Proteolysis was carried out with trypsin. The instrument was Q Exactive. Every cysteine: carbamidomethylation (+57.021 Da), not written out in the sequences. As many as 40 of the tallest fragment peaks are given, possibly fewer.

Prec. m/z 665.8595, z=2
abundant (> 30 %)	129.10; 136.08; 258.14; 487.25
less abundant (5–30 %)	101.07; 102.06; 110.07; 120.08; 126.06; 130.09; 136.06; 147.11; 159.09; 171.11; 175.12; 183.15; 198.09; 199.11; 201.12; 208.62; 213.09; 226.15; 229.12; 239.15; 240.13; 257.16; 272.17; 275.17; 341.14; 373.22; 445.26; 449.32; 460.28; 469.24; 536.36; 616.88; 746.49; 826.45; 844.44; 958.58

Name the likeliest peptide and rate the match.
- KPKLS(+79.97)PIPDQK (very strong, 99%)

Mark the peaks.
imm Q 101.07, y1-H2O 129.10, y1-NH3 130.09, y1 147.11, b2 226.15, y2-H2O 257.16, y2-NH3 258.14, y2 275.17, int PDQ 341.14, b4-H2O 449.32, y4-H2O 469.24, y4 487.25, b5-H3PO4 536.36, prec-H3PO4 2+ 616.88, b7-H3PO4 746.49, b7-H2O 826.45, b9-H3PO4 958.58